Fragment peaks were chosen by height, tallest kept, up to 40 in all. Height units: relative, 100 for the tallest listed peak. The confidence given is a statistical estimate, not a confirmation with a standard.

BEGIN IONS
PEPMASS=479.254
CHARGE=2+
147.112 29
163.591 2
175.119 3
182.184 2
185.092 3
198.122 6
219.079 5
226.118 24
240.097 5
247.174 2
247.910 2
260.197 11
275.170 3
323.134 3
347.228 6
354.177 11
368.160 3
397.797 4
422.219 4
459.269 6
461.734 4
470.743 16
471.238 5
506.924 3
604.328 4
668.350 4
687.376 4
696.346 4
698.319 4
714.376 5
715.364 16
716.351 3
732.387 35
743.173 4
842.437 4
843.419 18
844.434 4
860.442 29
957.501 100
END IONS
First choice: PQQQESLK, 99%
Mods: none | Molecular formula: C40H68N12O15 | Backbone bonds with an ion: 6 of 7 | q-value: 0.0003 | Taxon: Homo sapiens | Observed mass: 956.493 Da | Termini: one end was not made by the enzyme | Residues the ladder does not order: Q4-E5
Marked peaks: 147.112 y1, 260.197 y2, 347.228 y3, 604.328 y5, 732.387 y6, 860.442 y7, 226.118 b2, 354.177 b3, 714.376 y6-H2O, 715.364 y6-NH3, 842.437 y7-H2O, 843.419 y7-NH3, 198.122 a2, 470.743 precursor-NH3++, 957.501 precursor

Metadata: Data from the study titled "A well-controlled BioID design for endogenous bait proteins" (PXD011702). Derived from Homo sapiens. Recorded for this sample: strain: HCT116; material: cells; treatment: doxorubicin and biotin; dose: doxorubicin 1 µM; biotin 50 µM; time: 24 h; medium: McCoy's 5A with dialyzed FBS; extract: streptavidin enrichment of biotinylated proteins. Enzyme used for proteolysis: trypsin. Note that the instrument was Q Exactive. The software merged each recognised isotope cluster into one peak at charge 1.